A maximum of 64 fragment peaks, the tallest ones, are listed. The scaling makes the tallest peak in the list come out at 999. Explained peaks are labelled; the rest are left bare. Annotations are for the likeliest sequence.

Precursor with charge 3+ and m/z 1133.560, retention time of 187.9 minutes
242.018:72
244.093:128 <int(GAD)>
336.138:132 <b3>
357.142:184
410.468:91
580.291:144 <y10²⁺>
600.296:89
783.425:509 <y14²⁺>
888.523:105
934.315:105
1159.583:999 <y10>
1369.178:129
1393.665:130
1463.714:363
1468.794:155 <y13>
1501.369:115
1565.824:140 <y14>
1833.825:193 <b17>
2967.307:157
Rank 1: MFGVDITTLC[+57.0215]MAHGADLPPIVPLC[+57.0215]IGEVESR (prob. 60%)
Observed mass: 3397.658 Da

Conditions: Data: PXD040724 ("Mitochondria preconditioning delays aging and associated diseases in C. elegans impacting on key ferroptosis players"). Taxonomy: Caenorhabditis elegans. The sample: material: whole worms; extract: tryptic digest of worm lysate. The peptides come from proteins digested with trypsin. Recorded on Q Exactive.